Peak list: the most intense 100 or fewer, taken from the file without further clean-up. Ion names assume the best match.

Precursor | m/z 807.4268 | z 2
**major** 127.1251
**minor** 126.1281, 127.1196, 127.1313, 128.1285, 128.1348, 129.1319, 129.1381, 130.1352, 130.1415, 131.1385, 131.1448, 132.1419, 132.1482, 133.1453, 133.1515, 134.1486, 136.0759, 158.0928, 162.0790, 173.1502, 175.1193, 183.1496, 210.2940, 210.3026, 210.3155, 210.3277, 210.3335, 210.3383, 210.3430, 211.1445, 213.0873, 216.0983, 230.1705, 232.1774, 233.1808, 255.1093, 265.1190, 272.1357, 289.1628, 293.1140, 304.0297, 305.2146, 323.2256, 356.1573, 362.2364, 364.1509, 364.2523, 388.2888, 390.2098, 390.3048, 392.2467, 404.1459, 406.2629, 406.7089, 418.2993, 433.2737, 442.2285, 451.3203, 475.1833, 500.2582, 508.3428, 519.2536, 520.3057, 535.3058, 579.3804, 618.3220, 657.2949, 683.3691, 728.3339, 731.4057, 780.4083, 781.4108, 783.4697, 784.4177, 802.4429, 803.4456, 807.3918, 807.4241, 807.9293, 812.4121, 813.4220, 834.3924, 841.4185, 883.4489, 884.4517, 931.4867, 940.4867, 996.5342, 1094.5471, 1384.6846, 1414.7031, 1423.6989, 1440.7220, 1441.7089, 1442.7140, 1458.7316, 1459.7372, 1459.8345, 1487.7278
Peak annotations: 175.1193 = y1, 289.1628 = y2, 390.2098 = y3, 519.2536 = y4, 618.3220 = y5, 731.4057 = y6, 802.4429 = y7, 931.4867 = y8, 1094.5471 = y9, 392.2467 = b1, 520.3057 = b2, 683.3691 = b3, 812.4121 = b4, 883.4489 = b5, 996.5342 = b6, 158.0928 = y1-NH3, 272.1357 = y2-NH3, 364.2523 = a1, 784.4177 = a4, 807.4241 = p 2+, 364.1509 = int YEA, 136.0759 = Y immonium, 305.2146 = cleaved tag, 126.1281 = reporter, 127.1196 = reporter, 127.1251 = reporter, 127.1313 = reporter, 128.1285 = reporter, 128.1348 = reporter, 129.1319 = reporter, 129.1381 = reporter, 130.1352 = reporter, 130.1415 = reporter, 131.1385 = reporter, 131.1448 = reporter, 132.1419 = reporter, 132.1482 = reporter, 133.1453 = reporter, 133.1515 = reporter, 134.1486 = reporter, 803.4456 = y7 13C, 807.9293 = p 2+ 13C, 813.4220 = b4 13C, 884.4517 = b5 13C
Ranking:
#1 [TMTpro]-SQYEALVETNR	high, 99%
Modifications: a TMTpro tag on the N-terminus; Monoisotopic mass: 1612.8381 Da

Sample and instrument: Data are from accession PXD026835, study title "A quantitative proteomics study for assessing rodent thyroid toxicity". The material is from Rattus norvegicus. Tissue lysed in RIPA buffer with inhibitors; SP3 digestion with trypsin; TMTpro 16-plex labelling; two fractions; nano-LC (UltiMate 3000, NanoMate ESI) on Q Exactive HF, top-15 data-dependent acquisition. Recorded for this sample: strain: Wistar (RjHan:WI), male; material: liver; fraction: 1. Digestion: trypsin. Spectra from Q Exactive HF, fragmentation method HCD.